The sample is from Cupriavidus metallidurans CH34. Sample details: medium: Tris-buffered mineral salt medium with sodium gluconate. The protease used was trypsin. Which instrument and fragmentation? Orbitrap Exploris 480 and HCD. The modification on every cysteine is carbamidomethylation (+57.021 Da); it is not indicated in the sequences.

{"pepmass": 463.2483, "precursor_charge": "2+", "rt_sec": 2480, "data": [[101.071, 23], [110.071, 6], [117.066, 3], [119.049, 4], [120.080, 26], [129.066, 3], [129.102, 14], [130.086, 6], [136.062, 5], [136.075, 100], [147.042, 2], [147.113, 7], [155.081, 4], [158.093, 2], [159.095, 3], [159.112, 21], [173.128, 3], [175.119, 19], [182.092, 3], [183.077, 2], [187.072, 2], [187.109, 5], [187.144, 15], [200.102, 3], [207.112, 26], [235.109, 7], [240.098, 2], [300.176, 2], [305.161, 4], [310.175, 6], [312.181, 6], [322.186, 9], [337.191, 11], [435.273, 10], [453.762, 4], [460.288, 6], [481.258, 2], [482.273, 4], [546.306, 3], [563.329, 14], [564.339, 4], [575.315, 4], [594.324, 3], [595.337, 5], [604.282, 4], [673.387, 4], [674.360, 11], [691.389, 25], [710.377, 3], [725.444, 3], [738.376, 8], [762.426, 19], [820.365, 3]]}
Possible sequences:
- YAQQIFR (99%)
Molecular formula: C43H64N12O11 | Theoretical neutral mass: 924.4818 Da | Neutral mass: 924.482 Da | Order not fixed by the main ion series: none
Labelled peaks: 175.12 (y1), 322.19 (y2), 435.27 (y3), 563.33 (y4), 691.39 (y5), 762.43 (y6), 235.11 (b2), 158.09 (y1-NH3), 305.16 (y2-NH3), 546.31 (y4-NH3), 674.36 (y5-NH3), 207.11 (a2), 200.10 (internal AQ), 101.07 (immonium Q), 120.08 (immonium F), 136.08 (immonium Y)